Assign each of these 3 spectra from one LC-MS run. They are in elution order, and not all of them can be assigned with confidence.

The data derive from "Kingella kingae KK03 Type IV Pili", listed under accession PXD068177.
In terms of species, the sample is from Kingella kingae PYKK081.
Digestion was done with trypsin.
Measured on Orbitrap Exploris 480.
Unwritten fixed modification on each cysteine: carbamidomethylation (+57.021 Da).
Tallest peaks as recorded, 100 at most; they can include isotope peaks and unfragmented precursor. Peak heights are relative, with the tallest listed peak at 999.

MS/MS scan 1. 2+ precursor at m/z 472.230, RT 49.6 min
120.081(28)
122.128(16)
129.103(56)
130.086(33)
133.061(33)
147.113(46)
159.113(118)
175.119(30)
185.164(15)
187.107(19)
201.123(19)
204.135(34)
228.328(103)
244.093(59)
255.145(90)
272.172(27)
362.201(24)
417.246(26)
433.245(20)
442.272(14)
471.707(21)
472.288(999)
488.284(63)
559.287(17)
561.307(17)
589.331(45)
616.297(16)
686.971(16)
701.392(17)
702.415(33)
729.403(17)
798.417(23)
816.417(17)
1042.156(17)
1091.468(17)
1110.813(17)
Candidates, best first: no reliable match

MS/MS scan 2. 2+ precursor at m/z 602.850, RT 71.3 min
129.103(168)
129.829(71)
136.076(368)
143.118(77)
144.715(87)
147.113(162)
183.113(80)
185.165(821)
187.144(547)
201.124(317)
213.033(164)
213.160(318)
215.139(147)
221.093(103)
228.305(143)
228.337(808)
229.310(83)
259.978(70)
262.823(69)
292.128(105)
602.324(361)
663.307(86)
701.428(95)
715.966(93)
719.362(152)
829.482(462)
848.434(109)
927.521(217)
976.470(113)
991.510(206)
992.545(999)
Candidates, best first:
  IVYGALEQIAK, probable, 90%
Annotated peaks: 147.113 y1, 701.428 y6, 829.482 y8, 992.545 y9, 213.160 b2, 129.103 y1-H2O, 201.124 y2-NH3, 185.165 a2, 221.093 int. YG, 292.128 int. YGA, 136.076 imm Y

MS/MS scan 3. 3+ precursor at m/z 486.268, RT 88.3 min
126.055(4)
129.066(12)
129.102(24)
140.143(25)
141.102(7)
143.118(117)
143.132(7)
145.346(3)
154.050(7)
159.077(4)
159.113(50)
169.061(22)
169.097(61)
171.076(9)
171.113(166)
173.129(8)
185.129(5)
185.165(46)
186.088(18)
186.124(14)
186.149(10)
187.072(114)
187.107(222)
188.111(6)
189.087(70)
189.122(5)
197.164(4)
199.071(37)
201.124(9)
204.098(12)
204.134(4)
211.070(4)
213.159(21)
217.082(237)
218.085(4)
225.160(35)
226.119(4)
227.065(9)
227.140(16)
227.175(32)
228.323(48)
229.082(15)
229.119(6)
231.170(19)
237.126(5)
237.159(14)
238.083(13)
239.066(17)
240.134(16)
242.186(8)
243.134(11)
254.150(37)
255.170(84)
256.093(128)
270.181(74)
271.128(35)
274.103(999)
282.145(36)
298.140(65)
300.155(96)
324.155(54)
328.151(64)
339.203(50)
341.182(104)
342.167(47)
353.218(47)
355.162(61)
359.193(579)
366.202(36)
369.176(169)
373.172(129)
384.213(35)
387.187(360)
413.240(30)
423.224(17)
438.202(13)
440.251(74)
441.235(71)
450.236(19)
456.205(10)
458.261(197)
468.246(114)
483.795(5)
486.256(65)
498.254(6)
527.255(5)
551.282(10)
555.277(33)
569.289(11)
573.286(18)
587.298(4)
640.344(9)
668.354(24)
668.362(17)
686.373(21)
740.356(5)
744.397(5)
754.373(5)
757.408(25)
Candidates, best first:
  KTVESSLKTSITY, possible, 40%
Annotated peaks: 413.240 y7^2, 458.261 b4, 440.251 b4-H2O, 441.235 b4-NH3